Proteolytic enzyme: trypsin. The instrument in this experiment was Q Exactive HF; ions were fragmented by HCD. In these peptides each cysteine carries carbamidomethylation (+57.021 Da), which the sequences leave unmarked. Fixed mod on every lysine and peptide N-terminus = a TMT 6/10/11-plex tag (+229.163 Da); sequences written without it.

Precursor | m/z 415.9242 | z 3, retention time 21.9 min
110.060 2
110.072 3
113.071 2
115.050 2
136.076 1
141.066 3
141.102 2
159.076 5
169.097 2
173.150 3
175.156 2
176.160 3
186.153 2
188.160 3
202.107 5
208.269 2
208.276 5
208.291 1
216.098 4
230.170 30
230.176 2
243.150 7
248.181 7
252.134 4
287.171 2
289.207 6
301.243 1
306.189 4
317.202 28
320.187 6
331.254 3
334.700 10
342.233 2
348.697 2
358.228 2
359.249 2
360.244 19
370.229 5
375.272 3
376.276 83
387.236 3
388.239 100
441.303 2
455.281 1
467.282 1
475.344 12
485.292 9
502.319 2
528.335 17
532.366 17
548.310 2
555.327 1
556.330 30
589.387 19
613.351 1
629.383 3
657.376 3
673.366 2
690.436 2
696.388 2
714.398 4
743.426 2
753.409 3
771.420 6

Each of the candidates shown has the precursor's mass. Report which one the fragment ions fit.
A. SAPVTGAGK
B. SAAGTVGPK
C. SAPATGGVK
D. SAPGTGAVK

Answer: C
Matched b and y ions per candidate: 4 for A, 3 for B, 12 for C and 6 for D.

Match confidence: high, 99%
Peak labels: 376.276 (y1 +K) | 475.344 (y2 +V) | 532.366 (y3 +G) | 589.387 (y4 +G) | 690.436 (y5 +T) | 317.202 (b1 +S) | 388.239 (b2 +A) | 485.292 (b3 +P) | 556.330 (b4 +A) | 657.376 (b5 +T) | 714.398 (b6 +G) | 771.420 (b7 +G) | 359.249 (y1-NH3) | 370.229 (b2-H2O) | 467.282 (b3-H2O) | 696.388 (b6-H2O) | 753.409 (b7-H2O) | 289.207 (a1) | 360.244 (a2) | 528.335 (a4) | 629.383 (a5) | 743.426 (a7) | 115.050 (internal-GG) | 141.066 (internal-TG-H2O) | 141.102 (internal-AP-CO) | 159.076 (internal-TG) | 169.097 (internal-AP) | 216.098 (internal-TGG) | 230.170 (cleaved tag)